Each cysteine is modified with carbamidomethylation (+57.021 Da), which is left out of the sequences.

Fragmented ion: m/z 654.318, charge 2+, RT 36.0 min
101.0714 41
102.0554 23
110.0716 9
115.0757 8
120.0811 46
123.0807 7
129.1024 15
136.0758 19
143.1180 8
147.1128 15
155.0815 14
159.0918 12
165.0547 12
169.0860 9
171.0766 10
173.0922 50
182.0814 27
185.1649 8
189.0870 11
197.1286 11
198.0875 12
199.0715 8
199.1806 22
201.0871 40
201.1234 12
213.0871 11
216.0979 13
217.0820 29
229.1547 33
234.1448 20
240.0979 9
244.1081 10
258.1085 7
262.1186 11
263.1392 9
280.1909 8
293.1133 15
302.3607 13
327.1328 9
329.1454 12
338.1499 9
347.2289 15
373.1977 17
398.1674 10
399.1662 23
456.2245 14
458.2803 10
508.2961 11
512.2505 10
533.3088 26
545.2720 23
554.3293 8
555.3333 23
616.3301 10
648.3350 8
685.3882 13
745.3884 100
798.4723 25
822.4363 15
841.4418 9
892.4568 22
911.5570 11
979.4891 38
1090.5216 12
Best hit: AEQSFPDWLSK - confident
PTMs: none
Elemental formula: C60H86N14O19
Share of listed intensity explained: 58%
Protein: Carbamoyl phosphate synthase small chain (carA, A0A2S6EXW5)
Residues: 100-110
Neutral mass: 1306.621 Da
Fragment matches: 101.0714 -> immonium Q; 102.0554 -> immonium E; 120.0811 -> immonium F; 129.1024 -> y1-H2O; 147.1128 -> y1; 159.0918 -> immonium W; 173.0922 -> a2; 198.0875 -> int(QS-H2O); 201.0871 -> b2; 201.1234 -> int(LS); 213.0871 -> int(PD); 216.0979 -> int(QS); 234.1448 -> y2; 240.0979 -> int(EQ-H2O); 258.1085 -> int(EQ); 329.1454 -> b3; 347.2289 -> y3; 373.1977 -> y6++; 398.1674 -> b4-H2O; 399.1662 -> int(PDW); 512.2505 -> int(PDWL); 533.3088 -> y4; 545.2720 -> y9-H2O++; 648.3350 -> y5; 745.3884 -> y6; 892.4568 -> y7; 979.4891 -> y8; 1090.5216 -> y9-NH3

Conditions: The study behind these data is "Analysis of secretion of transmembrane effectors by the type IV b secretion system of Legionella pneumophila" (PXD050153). Species: Legionella pneumophila. Sucrose gradient membrane fractionation into 12 fractions, optional 8 M urea extraction, SDS-PAGE, in-gel trypsin/chymotrypsin digestion; Easy-nLC 1200 reversed phase 57 or 87 min gradient, Q Exactive HF data-dependent HCD. Proteolysis: trypsin. Fragmentation by HCD.